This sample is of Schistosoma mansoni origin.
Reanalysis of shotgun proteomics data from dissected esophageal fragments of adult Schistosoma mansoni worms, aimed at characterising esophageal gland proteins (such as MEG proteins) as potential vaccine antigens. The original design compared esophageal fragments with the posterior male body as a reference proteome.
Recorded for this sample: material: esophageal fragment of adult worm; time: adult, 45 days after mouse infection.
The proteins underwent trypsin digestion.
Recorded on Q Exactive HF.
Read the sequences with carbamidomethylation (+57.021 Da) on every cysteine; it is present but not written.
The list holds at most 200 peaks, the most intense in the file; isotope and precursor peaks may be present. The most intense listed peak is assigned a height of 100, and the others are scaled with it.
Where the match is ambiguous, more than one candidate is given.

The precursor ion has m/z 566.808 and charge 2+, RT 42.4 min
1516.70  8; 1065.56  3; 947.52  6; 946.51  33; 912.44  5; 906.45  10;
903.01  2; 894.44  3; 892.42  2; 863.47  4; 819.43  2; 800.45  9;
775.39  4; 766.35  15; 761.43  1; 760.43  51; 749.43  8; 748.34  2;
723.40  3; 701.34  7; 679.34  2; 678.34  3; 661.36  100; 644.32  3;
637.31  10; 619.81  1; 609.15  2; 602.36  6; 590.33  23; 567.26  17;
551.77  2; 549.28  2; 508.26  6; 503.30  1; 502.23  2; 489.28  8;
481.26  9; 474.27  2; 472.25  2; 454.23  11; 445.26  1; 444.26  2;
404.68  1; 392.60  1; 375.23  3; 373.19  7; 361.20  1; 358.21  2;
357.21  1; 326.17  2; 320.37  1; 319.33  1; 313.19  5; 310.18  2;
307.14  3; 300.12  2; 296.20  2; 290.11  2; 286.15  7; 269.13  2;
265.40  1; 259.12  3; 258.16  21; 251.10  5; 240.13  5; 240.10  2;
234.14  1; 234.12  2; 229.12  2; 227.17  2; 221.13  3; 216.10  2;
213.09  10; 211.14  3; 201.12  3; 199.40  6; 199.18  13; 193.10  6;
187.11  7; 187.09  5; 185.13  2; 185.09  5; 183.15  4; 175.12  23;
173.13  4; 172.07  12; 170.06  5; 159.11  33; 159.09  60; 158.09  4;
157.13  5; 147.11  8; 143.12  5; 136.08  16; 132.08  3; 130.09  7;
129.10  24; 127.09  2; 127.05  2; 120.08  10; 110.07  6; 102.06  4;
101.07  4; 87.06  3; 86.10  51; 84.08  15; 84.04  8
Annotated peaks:
| m/z | ion |
|---|---|
| 175.12 | y1 +R |
| 375.23 | y3 +SI |
| 503.30 | y4 +Q |
| 590.33 | y5 +S |
| 661.36 | y6 +A |
| 760.43 | y7 +V |
| 946.51 | y8 +W |
| 187.11 | b2 +SV |
| 373.19 | b3 +W |
| 472.25 | b4 +V |
| 158.09 | y1-NH3 |
| 358.21 | y3-NH3 |
| 159.11 | a2 |
| 444.26 | a4 |
| 173.13 | internal-SI-CO |
| 201.12 | internal-SI |
| 216.10 | internal-SQ |
| 258.16 | internal-VW-CO |
| 286.15 | internal-VW |
| 84.04 | imm Q-NH3 |
| 86.10 | imm L/I |
| 101.07 | imm Q |
| 159.09 | imm W |
| 761.43 | y7 isotope |
| 947.52 | y8 isotope |
Shortlist:
* SVWVASQSIR, 0.99
Theoretical neutral mass: 1131.6037 Da | Matched intensity: 53% | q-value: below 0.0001 | Protein match: Ribokinase (G4VBK5) | Location: 329-338 | Organism: Schistosoma mansoni | Residues the ladder does not order: S1-V2, S8-I9